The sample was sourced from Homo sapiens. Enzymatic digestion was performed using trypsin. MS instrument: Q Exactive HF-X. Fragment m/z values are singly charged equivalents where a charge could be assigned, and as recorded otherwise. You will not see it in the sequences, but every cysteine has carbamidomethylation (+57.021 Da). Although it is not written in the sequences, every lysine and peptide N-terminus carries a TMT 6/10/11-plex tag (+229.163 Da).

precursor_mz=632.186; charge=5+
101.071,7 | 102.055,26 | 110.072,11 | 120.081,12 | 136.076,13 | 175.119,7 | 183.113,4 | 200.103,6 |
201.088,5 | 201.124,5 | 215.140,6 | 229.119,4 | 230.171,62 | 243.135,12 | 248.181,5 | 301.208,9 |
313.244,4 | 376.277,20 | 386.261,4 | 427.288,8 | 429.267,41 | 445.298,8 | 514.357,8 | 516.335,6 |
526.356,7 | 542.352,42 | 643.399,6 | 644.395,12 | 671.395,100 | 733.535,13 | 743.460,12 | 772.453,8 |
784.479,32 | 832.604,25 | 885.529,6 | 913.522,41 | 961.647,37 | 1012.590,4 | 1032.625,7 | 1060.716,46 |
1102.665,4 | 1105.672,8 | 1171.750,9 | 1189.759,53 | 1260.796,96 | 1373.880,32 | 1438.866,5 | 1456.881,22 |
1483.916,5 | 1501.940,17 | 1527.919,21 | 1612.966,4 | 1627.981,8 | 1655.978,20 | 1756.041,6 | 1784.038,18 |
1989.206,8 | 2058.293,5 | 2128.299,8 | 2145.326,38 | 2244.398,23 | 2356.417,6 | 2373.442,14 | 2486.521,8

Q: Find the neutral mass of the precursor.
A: Result 3155.894 Da; calc: (m/z − 1.00728) × 5.

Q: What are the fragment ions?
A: 376.277 is y_1, 733.535 is y_2, 832.604 is y_3, 961.647 is y_4, 1060.716 is y_5, 1189.759 is y_6, 1260.796 is y_7, 1373.880 is y_8, 1501.940 is y_9, 2058.293 is y_12, 2145.326 is y_13, 2244.398 is y_14, 2373.442 is y_15, 2486.521 is y_16, 301.208 is b_1, 429.267 is b_2, 542.352 is b_3, 671.395 is b_4, 784.479 is b_5, 913.522 is b_6, 1012.590 is b_7, 1456.881 is b_9, 1527.919 is b_10, 1655.978 is b_11, 1784.038 is b_12, 1171.750 is y_6-H2O, 1483.916 is y_9-H2O, 1612.966 is y_10-NH3, 2128.299 is y_13-NH3, 2356.417 is y_15-NH3, 1438.866 is b_9-H2O, 514.357 is a_3, 643.399 is a_4, 885.529 is a_6, 1627.981 is a_11, 1756.041 is a_12, 200.103 is int(AQ), 201.088 is int(AE), 201.124 is int(EV-CO), 215.140 is int(LE-CO), 229.119 is int(EV), 243.135 is int(LE), 427.288 is int(SK-H2O), 445.298 is int(SK), 516.335 is int(SKA), 644.395 is int(SKAQ), 101.071 is immonium Q, 102.055 is immonium E, 230.171 is cleaved tag

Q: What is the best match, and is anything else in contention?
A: AQLELEVSKAQQLAEVEVKK
Confidence: almost certain

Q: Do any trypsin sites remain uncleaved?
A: 2 missed: after K9 and K19.